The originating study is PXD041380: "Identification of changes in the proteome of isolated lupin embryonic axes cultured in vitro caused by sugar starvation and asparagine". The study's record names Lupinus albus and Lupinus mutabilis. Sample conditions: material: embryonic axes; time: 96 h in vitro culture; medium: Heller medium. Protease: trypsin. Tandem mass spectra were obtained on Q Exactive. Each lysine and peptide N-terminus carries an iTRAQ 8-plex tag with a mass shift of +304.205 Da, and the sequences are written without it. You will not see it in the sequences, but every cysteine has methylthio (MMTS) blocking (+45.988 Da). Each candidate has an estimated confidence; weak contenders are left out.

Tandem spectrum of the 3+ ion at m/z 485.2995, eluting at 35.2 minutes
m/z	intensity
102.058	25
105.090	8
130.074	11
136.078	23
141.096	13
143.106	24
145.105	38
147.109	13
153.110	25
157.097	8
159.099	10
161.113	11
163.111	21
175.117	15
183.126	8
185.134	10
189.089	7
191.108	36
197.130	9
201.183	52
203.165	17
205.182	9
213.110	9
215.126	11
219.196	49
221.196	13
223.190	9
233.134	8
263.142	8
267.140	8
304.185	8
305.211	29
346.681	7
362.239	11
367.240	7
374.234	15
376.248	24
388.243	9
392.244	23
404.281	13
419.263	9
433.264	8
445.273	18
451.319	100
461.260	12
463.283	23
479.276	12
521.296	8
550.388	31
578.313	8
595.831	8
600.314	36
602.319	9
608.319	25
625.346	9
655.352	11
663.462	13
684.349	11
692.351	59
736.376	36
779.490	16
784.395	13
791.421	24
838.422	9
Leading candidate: GTNDVIVK
Conf.: 99%
Mods: only the fixed ones | Elemental formula: C50[13C]14H112N16[15N]2O19 | Calculated monoisotopic mass: 1452.8762 Da | Precursor error: +0.4 ppm | Bond coverage: 6 of 7 | Observed mass: 1452.877 Da
Fragment matches: 305.211 is tag ion | 362.239 is b1 | 445.273 is b2-H2O | 451.319 is y1 | 463.283 is b2 | 550.388 is y2 | 692.351 is b4 | 791.421 is b5